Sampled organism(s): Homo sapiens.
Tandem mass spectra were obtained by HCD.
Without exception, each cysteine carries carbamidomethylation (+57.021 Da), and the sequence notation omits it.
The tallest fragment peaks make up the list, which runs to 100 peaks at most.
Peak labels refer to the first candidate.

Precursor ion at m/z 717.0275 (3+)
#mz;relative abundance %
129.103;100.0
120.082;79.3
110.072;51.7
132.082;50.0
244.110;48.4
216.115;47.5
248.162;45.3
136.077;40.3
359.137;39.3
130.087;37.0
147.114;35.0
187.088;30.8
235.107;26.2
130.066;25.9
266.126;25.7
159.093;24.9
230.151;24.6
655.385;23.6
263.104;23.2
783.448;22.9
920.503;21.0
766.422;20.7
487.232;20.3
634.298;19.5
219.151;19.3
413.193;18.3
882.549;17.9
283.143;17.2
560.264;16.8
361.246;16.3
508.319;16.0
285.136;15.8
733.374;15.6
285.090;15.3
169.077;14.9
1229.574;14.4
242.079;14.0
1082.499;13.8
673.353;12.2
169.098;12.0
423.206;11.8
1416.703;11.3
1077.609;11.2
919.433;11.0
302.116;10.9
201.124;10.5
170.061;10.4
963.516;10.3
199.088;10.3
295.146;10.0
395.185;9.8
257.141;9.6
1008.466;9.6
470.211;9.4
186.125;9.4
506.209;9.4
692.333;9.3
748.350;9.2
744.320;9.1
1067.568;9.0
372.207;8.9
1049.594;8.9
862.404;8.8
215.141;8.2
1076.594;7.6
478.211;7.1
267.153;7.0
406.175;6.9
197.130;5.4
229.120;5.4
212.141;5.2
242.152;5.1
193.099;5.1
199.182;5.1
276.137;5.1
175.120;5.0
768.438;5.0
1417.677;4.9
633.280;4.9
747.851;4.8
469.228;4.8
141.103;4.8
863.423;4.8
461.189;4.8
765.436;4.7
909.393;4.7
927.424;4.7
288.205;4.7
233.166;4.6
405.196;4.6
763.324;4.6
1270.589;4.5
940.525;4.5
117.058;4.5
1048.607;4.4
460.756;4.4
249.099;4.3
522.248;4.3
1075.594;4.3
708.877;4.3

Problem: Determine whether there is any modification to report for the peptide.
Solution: No, none.

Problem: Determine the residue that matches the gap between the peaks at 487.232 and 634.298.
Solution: The observed gap, 147.066, agrees with the residue mass of phenylalanine (F), 147.068.

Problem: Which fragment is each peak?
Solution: y1 at 147.114 | y2 at 248.162 | y3 at 361.246 | y4 at 508.319 | y5 at 655.385 | y6 at 783.448 | y7 at 920.503 | y7²⁺ at 460.756 | y8 at 1067.568 | y11 at 1416.703 | b2 at 186.125 | b3 at 372.207 | b4 at 487.232 | b5 at 634.298 | b6 at 733.374 | b7 at 862.404 | b8 at 919.433 | b9 at 1082.499 | b10 at 1229.574 | b12²⁺ at 747.851 | y1-H2O at 129.103 | y1-NH3 at 130.087 | y2-H2O at 230.151 | y6-H2O at 765.436 | y6-NH3 at 766.422 | b2-NH3 at 169.098 | b4-H2O at 469.228 | b4-NH3 at 470.211 | b7-NH3²⁺ at 423.206 | LT-H2O internal at 197.130 | VE-CO internal at 201.124 | LT internal at 215.141 | GW-CO internal at 216.115 | VE internal at 229.120 | GW internal at 244.110 | FH-CO internal at 257.141 | DF internal at 263.104 | HQ internal at 266.126 | FF-CO internal at 267.153 | QF internal at 276.137 | FH internal at 285.136 | FF internal at 295.146 | WD internal at 302.116 | GWD internal at 359.137 | FHQ internal at 413.193 | GWDF internal at 506.209 | FHQF internal at 560.264 | imm H at 110.072 | imm F at 120.082 | imm Y at 136.077 | imm W at 159.093

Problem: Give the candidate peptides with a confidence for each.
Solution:
1. KGWDFVEGYFHQFFLTK (prob. 99%)

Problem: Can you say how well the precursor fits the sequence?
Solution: The deviation from the calculated m/z of 717.0229 is +6.4 ppm.